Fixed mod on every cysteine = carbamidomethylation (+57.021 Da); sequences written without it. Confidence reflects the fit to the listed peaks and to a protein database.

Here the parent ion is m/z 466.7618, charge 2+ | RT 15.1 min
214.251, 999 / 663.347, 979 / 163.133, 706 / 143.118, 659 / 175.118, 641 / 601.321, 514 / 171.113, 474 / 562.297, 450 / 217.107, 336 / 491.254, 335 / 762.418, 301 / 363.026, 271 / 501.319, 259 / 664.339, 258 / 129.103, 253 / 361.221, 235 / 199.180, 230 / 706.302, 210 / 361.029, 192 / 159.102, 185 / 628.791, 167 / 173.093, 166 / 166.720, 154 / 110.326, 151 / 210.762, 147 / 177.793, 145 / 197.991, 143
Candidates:
1) GLVTATSQR [99%]
Modifications: none; Molecular formula: C38H69N13O14; Calculated monoisotopic mass: 931.5087 Da; Precursor mass error: +0.4 ppm; Share of listed intensity explained: 42%; Backbone bonds with an ion: 5 of 8; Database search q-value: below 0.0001; Protein match: Phosphate acetyltransferase (pta, P9WHP1); Protein positions: 323-331; Neutral mass: 931.509 Da
What each peak is: a2+ at 143.118, b2+ at 171.113, int TA at 173.093, y1+ at 175.118, y4+ at 491.254, y5+ at 562.297, y6+ at 663.347, y7+ at 762.418

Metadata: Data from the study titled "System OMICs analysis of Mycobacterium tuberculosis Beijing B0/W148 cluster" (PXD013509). This sample is of Mycobacterium tuberculosis origin. Cells grown statically in Middlebrook 7H9 with OADC, bead-beating lysis, SDS/DTT, 1D SDS-PAGE, in-gel trypsin digestion (fractionated or total load), C18 cleanup; nano-LC C18 with Q Exactive HF, data-dependent top-25 HCD. Sample details: material: cells; medium: Middlebrook 7H9 with OADC; extract: whole-cell lysate, in-gel trypsin digest. The digesting enzyme was trypsin.